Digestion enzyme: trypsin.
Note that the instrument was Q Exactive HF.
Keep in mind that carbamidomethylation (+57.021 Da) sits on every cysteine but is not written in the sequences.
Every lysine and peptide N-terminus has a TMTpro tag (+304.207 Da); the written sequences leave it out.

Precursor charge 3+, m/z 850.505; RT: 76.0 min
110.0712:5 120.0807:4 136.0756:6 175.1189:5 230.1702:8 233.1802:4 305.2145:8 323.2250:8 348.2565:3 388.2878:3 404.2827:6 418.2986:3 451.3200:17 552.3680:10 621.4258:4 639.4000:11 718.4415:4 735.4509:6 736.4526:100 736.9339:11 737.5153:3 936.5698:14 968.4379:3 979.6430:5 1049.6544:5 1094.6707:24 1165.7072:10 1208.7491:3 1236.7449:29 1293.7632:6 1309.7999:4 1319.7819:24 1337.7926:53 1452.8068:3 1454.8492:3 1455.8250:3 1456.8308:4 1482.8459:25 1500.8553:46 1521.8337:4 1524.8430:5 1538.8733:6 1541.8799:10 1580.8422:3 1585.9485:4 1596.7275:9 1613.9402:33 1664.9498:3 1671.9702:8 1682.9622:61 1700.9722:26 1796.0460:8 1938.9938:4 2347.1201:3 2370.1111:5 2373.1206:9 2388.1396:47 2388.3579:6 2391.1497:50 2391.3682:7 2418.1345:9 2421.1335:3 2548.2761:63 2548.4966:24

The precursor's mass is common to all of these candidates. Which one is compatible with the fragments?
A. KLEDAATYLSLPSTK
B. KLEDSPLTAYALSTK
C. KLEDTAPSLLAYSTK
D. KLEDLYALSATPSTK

It is A, KLEDAATYLSLPSTK.

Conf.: 0.99
Fragment assignments:
  736.4526 y4
  1682.9622 b10-H2O
  1337.7926 b7
  1500.8553 b8
  1613.9402 b9
  1236.7449 b6
  1700.9722 b10
  1482.8459 b8-H2O
  1094.6707 b4
  1319.7819 b7-H2O
  451.3200 y1
  936.5698 y6
  639.4000 y3
  552.3680 y2
  1165.7072 b5
  1796.0460 b11-H2O
  305.2145 whole tag
  136.0756 Y immonium
  1049.6544 y7
  979.6430 b3
  1309.7999 a7
  718.4415 y4-H2O
  1585.9485 a9
  1208.7491 a6
  737.5153 b1